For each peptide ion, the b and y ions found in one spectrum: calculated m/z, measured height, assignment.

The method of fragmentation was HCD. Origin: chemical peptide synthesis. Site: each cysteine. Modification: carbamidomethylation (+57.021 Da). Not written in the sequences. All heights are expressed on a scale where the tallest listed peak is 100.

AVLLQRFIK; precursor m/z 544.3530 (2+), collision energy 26
147.113 34 y1
171.113 42 b2
260.197 11 y2
284.197 39 b3
341.224 3 b6++
397.281 4 b4
402.758 12 y6++
414.758 10 b7++
459.300 100 y7++
508.834 10 y8++
563.366 7 y4
681.441 9 b6
691.425 43 y5
804.509 53 y6
828.509 28 b7
917.593 65 y7
941.593 52 b8

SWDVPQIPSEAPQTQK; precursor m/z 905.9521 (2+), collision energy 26
274.119 13 b2
376.219 2 y3
389.146 73 b3
488.214 18 b4
549.793 1 y10++
585.267 1 b5
601.330 17 y5
662.349 74 y12++
672.367 7 y6
711.883 7 y13++
713.325 4 b6
801.410 1 y7
826.409 16 b7
888.442 3 y8
985.495 100 y9
1098.579 10 y10
1210.574 2 b11
1226.638 3 y11
1323.690 69 y12

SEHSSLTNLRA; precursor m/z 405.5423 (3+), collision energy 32
217.082 4 b2
246.156 14 y2
354.141 21 b3
359.240 35 y3
441.173 13 b4
473.283 100 y4
528.205 21 b5
574.331 55 y5
641.289 7 b6

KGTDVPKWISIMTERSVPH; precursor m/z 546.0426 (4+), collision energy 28
156.077 100 y1
253.130 89 y2
456.751 22 b8++
501.267 33 b5
513.293 56 b9++
535.277 22 y9++
560.968 22 y14+++
578.793 78 y10++
593.991 22 y15+++
635.335 56 y11++
685.023 56 y18+++
726.414 33 b7
728.374 33 y12++

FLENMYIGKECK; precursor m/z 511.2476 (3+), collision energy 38
147.113 40 y1
261.160 19 b2
307.143 50 y2
311.155 2 y5++
367.697 5 y6++
436.186 25 y3
504.245 4 b4
514.749 7 y8++
564.281 16 y4
571.770 4 y9++
621.302 100 y5
635.286 4 b5
636.292 6 y10++
734.387 57 y6
897.450 43 y7
1028.490 15 y8
1142.533 5 y9